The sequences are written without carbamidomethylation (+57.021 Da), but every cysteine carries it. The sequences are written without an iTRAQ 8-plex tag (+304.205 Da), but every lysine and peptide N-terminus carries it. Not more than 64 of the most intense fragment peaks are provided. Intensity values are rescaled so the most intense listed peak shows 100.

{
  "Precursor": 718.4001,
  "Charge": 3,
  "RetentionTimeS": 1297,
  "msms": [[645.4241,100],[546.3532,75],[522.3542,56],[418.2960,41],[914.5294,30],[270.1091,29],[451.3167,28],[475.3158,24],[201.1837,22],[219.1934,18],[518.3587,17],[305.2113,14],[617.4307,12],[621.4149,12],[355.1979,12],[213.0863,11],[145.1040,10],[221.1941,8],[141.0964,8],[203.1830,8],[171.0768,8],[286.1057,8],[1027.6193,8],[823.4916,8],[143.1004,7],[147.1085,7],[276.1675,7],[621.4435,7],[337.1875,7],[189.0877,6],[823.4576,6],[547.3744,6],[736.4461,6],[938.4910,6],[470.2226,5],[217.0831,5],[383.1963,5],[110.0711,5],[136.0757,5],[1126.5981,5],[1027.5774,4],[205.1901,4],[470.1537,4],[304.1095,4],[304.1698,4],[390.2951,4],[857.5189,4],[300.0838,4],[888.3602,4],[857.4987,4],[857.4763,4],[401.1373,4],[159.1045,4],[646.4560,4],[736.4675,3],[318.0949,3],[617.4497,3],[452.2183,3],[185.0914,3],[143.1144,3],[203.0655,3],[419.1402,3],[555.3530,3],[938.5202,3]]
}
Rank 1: IGAVPN[Deamidated]GLSTDSDVAK (95%)
Modified residues: deamidation on N6 | Theoretical neutral mass: 2152.1837 Da | Precursor error: -2.4 ppm | Cleavages seen: 13 of 15 | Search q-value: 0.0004 | Neutral mass: 2152.178 Da | Stretches of unproven order: P5-N6, S9-T10
Assigned peaks: 171.0768 int. ST-H2O | 185.0914 int. PN[Deamidated]-CO | 189.0877 int. ST | 203.0655 int. DS | 213.0863 int. PN[Deamidated] | 217.0831 int. TD | 270.1091 int. PN[Deamidated]G | 300.0838 int. DSD-H2O | 305.2113 whole tag | 318.0949 int. DSD | 390.2951 a1 | 418.2960 b1 | 419.1402 int. TDSD | 451.3167 y1 | 470.2226 int. PN[Deamidated]GLS | 475.3158 b2 | 518.3587 a3 | 522.3542 y2 | 546.3532 b3 | 617.4307 a4 | 621.4149 y3 | 645.4241 b4 | 736.4461 y4 | 823.4916 y5 | 857.4987 b6 | 914.5294 b7 | 938.5202 y6 | 1027.6193 b8 | 1126.5981 y8

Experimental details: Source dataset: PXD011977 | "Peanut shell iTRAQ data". The sample under study is from Arachis hypogaea. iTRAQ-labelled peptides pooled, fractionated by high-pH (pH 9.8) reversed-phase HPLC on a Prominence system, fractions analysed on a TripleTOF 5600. The sample: run type: fraction series; material: shell; extract: high-pH reversed-phase peptide fraction; itraq channels: mixed treatment conditions. Peptides were generated by digestion with trypsin. Data acquired on TripleTOF 5600.